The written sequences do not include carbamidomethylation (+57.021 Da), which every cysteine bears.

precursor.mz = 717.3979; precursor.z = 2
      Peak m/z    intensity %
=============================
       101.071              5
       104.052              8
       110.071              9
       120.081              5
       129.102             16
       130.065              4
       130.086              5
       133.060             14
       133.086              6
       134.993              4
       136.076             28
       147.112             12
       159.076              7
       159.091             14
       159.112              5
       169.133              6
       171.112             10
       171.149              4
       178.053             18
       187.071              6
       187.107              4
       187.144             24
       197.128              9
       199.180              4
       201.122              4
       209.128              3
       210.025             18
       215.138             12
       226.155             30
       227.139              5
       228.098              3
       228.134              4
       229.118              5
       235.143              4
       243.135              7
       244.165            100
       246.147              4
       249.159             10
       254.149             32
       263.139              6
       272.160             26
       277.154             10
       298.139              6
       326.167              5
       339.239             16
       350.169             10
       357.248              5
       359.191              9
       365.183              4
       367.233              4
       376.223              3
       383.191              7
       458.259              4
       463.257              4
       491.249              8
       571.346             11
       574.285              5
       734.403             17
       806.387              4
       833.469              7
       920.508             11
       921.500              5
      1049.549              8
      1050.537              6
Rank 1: LGTLESVYIVDPK
Probability: 0.99
Not ruled out: none found
Formula: C66H108N14O21
Calculated monoisotopic mass: 1432.7813 Da
Precursor mass error: -0.1 ppm
Share of listed intensity explained: 69%
Cleavages seen: 11 of 12
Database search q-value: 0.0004
Protein match: Cholesterol side-chain cleavage enzyme, mitochondrial (Cyp11a1, Q9QZ82)
Organism: Mus musculus
Observed mass: 1432.781 Da
Ion assignments: 129.102: y1-H2O; 130.086: y1-NH3; 136.076: immonium Y; 147.112: y1; 159.076: internal GT; 159.112: internal SV-CO; 171.112: b2; 187.107: internal SV; 187.144: internal TL-CO; 197.128: internal TL-H2O; 215.138: internal TL; 226.155: y2-H2O; 227.139: y2-NH3; 235.143: internal VY-CO; 243.135: internal LE; 244.165: y2; 249.159: internal YI-CO; 254.149: b3-H2O; 263.139: internal VY; 272.160: b3; 277.154: internal YI; 350.169: internal SVY; 359.191: y3; 367.233: b4-H2O; 376.223: internal VYI; 458.259: y4; 463.257: internal SVYI; 491.249: internal YIVD; 571.346: y5; 734.403: y6; 833.469: y7; 920.508: y8; 1049.549: y9

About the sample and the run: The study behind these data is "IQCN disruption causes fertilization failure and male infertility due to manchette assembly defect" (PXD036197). Sample from Mus musculus. Conditions of this sample: strain: C57BL/6J; material: testis; time: 8 weeks of age; extract: calmodulin immunoprecipitation eluate. Digested with trypsin. Source instrument: Q Exactive HF. The peak lists were processed by MaxQuant, which moves fragments of known charge to their 1+ m/z.